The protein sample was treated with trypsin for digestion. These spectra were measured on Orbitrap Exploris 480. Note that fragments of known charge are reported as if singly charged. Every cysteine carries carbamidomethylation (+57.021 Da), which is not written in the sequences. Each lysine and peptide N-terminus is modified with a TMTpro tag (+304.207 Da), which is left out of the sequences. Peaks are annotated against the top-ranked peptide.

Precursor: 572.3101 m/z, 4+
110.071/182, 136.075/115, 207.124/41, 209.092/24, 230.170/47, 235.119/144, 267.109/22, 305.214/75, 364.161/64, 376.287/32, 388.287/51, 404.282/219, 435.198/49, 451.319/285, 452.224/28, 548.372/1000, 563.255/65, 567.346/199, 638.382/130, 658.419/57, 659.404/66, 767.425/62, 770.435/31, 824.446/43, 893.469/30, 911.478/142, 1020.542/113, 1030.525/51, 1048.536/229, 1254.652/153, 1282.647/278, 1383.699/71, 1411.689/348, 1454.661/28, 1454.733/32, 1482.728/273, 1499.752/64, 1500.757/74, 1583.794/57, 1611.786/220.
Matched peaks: 451.319 is y1 +K; 548.372 is y2 +P; 404.282 is b1 +V; 567.346 is b2 +Y; 638.382 is b3 +A; 767.425 is b4 +E; 824.446 is b5 +G; 911.478 is b6 +S; 1048.536 is b7 +H; 1282.647 is b9 +PH; 1411.689 is b10 +E; 1482.728 is b11 +A; 658.419 is y3-H2O; 659.404 is y3-NH3; 893.469 is b6-H2O; 1030.525 is b7-H2O; 376.287 is a1; 1020.542 is a7; 1254.652 is a9; 1383.699 is a10; 1454.733 is a11; 207.124 is internal-HP-CO; 235.119 is internal-HP; 267.109 is internal-HE; 364.161 is internal-PHE; 435.198 is internal-PHEA; 563.255 is internal-PHEAQ; 110.071 is H immonium; 136.075 is Y immonium; 305.214 is whole tag
ID: VYAEGSHPHEAQQPK - 99%
Modified residues: only the fixed ones | Formula: C89[13C]14H158N24[15N]4O30 | Calculated mass: 2285.2050 Da | Mass error: +2.8 ppm | Intensity explained: 88% | Bond coverage: 12 of 14 | Residues the ladder does not order: P8-H9